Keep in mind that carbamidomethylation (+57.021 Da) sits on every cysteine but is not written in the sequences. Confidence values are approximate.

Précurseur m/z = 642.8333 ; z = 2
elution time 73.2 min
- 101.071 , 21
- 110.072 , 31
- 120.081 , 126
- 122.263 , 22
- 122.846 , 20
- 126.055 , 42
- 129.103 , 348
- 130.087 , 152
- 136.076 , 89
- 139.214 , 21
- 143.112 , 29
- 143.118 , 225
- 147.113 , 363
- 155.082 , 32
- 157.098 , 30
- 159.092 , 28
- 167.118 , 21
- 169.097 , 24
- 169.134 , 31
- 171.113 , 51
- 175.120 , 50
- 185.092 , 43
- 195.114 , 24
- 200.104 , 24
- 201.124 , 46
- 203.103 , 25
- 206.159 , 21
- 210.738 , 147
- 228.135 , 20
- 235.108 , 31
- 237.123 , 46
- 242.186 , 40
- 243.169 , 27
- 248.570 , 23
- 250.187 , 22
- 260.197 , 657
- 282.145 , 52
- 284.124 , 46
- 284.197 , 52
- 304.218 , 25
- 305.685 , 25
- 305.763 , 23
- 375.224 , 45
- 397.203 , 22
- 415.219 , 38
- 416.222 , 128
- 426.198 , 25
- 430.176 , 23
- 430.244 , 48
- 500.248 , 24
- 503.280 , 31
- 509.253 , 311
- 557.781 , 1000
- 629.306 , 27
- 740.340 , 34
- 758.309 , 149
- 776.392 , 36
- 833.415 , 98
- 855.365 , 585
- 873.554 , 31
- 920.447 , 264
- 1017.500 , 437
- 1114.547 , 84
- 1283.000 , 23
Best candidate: GLPPSGSWQDLK
How sure: confident
Alternatives: n/a
Molecular formula: C58H89N15O18
Calculated mass: 1283.6510 Da
Matched intensity: 67%
Bonds covered: 9 of 11
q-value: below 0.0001
Precursor neutral mass: 1283.652 Da
Specificity: one end was not made by the enzyme
Matched peaks: 557.78 y10^2+; 260.20 y2; 1017.50 y9; 147.11 y1; 129.10 y1-H2O; 509.25 y9^2+; 920.45 y8; 143.12 a2; 130.09 y1-NH3; 833.42 y7; 1114.55 y10; 282.15 int(PPS); 171.11 b2; 375.22 y3; 185.09 int(PS); 242.19 y2-H2O; 776.39 y6; 503.28 y4; 157.10 int(PS-CO); 159.09 imm. W; 243.17 y2-NH3; 426.20 int(PPSGS); 195.11 int(PP); 500.25 y9-H2O^2+; 430.18 int(WQD); 101.07 imm. Q; 167.12 int(PP-CO)

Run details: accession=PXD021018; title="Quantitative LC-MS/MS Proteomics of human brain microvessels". Organism of origin: Homo sapiens. The sample: material: brain microvessels; extract: tryptic peptides (FASP). Proteolysis: trypsin. Acquisition: HCD on Q Exactive HF.